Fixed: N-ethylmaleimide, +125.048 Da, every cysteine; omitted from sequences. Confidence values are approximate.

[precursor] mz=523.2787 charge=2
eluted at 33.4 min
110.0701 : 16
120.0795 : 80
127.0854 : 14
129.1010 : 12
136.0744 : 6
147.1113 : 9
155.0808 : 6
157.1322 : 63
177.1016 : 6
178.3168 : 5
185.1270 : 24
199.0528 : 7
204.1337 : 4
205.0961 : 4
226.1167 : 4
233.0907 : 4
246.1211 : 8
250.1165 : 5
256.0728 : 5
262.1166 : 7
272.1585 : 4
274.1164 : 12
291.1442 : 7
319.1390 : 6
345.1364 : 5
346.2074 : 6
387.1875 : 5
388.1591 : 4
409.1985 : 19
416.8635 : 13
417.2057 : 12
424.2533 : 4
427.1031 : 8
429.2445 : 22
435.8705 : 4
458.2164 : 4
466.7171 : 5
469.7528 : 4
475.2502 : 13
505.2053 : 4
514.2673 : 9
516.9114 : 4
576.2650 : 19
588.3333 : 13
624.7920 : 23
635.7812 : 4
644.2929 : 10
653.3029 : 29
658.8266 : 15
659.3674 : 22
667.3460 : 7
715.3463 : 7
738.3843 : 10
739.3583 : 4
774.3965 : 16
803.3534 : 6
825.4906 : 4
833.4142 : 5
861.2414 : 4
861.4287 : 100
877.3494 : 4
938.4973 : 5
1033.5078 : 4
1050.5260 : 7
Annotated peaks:
  147.1113 y1 +K
  346.2074 y3 +QA
  475.2502 y4 +E
  588.3333 y5 +I
  659.3674 y6 +A
  774.3965 y7 +D
  861.4287 y8 +S
  185.1270 b2 +AI
  272.1585 b3 +S
  387.1875 b4 +D
  458.2164 b5 +A
  129.1010 y1-H2O
  157.1322 a2
  514.2673 precursor-H2O²⁺
Peptide call: AISDAIEQAK (almost certain, 99%)
PTMs: none; Elemental formula: C44H76N12O17; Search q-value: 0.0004; Neutral mass: 1044.543 Da; Residues the ladder does not order: A1-I2, Q8-A9

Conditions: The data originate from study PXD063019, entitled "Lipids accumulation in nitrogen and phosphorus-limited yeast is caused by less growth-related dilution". The study's record names Yarrowia lipolytica and Rhodotorula toruloides. The proteins underwent trypsin digestion. Spectra were acquired by HCD fragmentation.